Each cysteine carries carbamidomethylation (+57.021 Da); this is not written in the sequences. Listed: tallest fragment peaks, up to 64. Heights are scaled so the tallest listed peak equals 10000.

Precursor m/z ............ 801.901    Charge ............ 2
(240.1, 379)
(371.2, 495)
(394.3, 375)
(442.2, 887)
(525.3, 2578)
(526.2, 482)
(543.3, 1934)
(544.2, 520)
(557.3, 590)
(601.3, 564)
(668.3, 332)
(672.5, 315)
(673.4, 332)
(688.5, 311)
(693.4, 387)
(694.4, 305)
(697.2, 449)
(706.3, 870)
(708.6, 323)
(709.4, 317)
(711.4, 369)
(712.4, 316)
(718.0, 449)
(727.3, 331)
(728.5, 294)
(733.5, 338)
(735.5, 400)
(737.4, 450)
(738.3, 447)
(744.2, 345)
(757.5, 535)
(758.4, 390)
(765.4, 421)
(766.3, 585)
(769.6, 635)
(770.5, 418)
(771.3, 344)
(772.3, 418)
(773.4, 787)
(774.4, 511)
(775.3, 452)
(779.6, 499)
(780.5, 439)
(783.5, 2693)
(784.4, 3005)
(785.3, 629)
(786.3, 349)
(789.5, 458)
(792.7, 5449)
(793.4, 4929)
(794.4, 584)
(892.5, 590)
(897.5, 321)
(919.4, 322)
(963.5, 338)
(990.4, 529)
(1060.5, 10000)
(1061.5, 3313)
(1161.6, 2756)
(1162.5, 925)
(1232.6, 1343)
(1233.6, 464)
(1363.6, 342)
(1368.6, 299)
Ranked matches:
1. PAAMATPAVSGSNSVSR | 0.99
Modifications: none
Chemical formula: C65H111N21O24S
Monoisotopic mass: 1601.7832 Da
Observed mass: 1601.787 Da
Cleavage: one end was not made by the enzyme
Order taken from the database: P1-A2, G11-R17
Interpreted peaks: 240.1 b(3)+; 371.2 b(4)+; 442.2 b(5)+; 525.3 b(6)-H2O+; 543.3 b(6)+; 693.4 b(8)-H2O+; 706.3 y(7)+; 711.4 b(8)+; 718.0 y(15)++; 792.7 prec-H2O++; 793.4 y(8)+; 794.4 y(8)+ 13C; 892.5 y(9)+; 897.5 b(10)+; 963.5 y(10)+; 1060.5 y(11)+; 1061.5 y(11)+ 13C; 1161.6 y(12)+; 1162.5 y(12)+ 13C; 1232.6 y(13)+; 1233.6 y(13)+ 13C; 1363.6 y(14)+

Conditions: Experimental condition: run type: standard; material: synthetic tryptic peptide pool. Spectra from Orbitrap Fusion ETD, fragmentation method CID. Fragments were measured at unit resolution, so match them within 0.5 m/z. Origin: chemical peptide synthesis.